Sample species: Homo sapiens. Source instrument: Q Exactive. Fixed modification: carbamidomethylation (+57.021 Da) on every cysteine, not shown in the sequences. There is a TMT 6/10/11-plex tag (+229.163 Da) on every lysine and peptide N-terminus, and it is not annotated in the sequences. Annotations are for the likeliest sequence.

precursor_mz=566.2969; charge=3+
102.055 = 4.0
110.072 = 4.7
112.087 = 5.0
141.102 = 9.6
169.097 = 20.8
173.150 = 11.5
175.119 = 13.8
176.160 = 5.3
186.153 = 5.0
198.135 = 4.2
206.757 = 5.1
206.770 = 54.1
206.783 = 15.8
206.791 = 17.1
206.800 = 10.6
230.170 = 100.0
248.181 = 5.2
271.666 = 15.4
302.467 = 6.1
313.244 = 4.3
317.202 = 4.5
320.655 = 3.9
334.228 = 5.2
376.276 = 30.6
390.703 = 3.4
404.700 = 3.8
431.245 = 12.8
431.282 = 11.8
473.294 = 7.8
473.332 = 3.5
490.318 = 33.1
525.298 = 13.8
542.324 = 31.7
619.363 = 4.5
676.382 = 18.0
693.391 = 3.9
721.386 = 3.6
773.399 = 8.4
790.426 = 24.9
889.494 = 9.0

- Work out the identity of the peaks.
  376.276 -> y1+ +K, 490.318 -> y2+ +N, 619.363 -> y3+ +E, 676.382 -> y4+ +G, 790.426 -> y5+ +N, 889.494 -> y6+ +V, 317.202 -> b1+ +S, 320.655 -> b3++ +RS(ph), 404.700 -> b5++ +PA, 773.399 -> y5-NH3+, 542.324 -> b3-H3PO4+, 271.666 -> b3-H3PO4++, 102.055 -> imm E, 112.087 -> imm R-NH3, 230.170 -> whole tag

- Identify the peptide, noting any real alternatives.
  SRS(ph)PAVNGENK
Confidence in the match: 0.98

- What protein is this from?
  Inactive histone-lysine N-methyltransferase 2E (KMT2E, Q8IZD2), residues 843 to 853.

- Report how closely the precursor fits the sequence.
  Theoretical m/z 566.2976; mass error -1.3 ppm.

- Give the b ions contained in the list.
  b1, b3 and b5.

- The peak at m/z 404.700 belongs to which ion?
  m/z: 404.700 | Ion: b5++ | Description: the first 5 residues (SRSPA), charge 2+